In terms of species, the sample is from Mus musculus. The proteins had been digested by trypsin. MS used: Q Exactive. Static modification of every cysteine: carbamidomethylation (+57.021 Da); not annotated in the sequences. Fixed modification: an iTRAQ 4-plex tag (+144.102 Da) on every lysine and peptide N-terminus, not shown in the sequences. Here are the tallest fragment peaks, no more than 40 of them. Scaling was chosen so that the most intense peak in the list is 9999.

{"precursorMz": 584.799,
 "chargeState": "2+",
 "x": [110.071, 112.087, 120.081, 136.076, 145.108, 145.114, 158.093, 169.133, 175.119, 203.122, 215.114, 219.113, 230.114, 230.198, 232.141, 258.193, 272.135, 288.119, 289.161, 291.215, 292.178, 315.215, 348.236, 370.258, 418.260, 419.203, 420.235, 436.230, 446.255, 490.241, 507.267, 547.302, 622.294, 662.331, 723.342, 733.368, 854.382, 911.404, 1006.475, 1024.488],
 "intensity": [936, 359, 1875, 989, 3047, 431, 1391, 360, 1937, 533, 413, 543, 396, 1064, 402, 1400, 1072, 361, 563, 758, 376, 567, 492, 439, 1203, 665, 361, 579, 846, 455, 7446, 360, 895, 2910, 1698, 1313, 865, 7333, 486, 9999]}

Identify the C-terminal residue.
That is arginine (R).

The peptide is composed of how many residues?
Its length is 10 residues.

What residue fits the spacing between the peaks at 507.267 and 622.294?
With a residue mass of 115.027, aspartate (D) matches the gap of 115.027.

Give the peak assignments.
175.119  y(1)
232.141  y(2)
289.161  y(3)
436.230  y(4)
507.267  y(5)
622.294  y(6)
723.342  y(7)
854.382  y(8)
911.404  y(9)
258.193  b(1)
315.215  b(2)
446.255  b(3)
547.302  b(4)
662.331  b(5)
733.368  b(6)
158.093  y(1)-NH3
215.114  y(2)-NH3
272.135  y(3)-NH3
419.203  y(4)-NH3
490.241  y(5)-NH3
230.198  a(1)
418.260  a(3)
219.113  AF internal
288.119  TDA internal
112.087  imm. R-NH3
120.081  imm. F
145.108  cleaved tag

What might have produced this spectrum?
1. LGMTDAFGGR - near certain